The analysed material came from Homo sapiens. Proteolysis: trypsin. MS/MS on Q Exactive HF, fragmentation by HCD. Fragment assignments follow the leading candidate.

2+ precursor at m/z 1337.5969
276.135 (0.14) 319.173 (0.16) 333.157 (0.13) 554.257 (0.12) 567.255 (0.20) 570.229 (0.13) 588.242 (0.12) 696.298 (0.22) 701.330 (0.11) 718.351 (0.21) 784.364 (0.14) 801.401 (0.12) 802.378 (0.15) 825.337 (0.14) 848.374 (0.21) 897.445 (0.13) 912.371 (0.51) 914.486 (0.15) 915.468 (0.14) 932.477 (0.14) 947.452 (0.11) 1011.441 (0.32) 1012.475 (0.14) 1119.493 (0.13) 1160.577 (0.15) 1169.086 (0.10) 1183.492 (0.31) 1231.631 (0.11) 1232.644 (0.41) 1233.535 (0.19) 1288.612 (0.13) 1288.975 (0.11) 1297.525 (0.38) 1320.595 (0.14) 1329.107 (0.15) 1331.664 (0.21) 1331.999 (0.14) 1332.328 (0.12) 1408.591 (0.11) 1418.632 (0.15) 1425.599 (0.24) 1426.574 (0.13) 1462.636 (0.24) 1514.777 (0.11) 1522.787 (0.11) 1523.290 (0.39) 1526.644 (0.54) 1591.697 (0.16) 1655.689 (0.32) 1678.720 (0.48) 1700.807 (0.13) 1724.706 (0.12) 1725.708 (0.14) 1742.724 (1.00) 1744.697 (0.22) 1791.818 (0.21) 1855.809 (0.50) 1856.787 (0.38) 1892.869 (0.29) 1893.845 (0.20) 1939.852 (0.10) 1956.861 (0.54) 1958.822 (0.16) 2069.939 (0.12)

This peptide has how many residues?
Number of residues: 25.

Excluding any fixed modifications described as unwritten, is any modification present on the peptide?
Yes, this peptide carries oxidation on M22.

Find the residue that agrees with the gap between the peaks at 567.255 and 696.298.
The spacing of 129.043 matches glutamate (E), whose residue mass is 129.043.

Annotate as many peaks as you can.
{"b2": 276.14, "y3": 319.17, "b3": 333.16, "y5": 567.26, "b6-NH3": 588.24, "y6": 696.30, "b7-NH3": 701.33, "b7": 718.35, "b8-H2O": 801.40, "b8-NH3": 802.38, "y7": 825.34, "y8-CH4SO": 848.37, "y8": 912.37, "b9-H2O": 914.49, "b9-NH3": 915.47, "b9": 932.48, "y9-CH4SO": 947.45, "y9": 1011.44, "y11-CH4SO": 1119.49, "y11": 1183.49, "y12-CH4SO": 1233.54, "y12": 1297.53, "precursor-NH3²⁺": 1329.11, "y13-NH3": 1408.59, "y13": 1425.60, "y14-CH4SO": 1462.64, "y14": 1526.64, "y15-CH4SO": 1591.70, "y15": 1655.69, "y16-CH4SO": 1678.72, "y16-H2O": 1724.71, "y16-NH3": 1725.71, "y16": 1742.72, "y17": 1855.81, "y18-NH3": 1939.85, "y18": 1956.86, "y19": 2069.94}

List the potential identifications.
- FQGASNLTLSETQNGDVSEETM[+15.9949]GSR [0.99]

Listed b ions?
b2, b3, b7 and b9.

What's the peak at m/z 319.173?
For m/z 319.173, the assignment is y3: the last 3 residues (GSR), charge 1+.

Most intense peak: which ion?
m/z 1742.724 is y16: the last 16 residues (SETQNGDVSEETMGSR), charge 1+.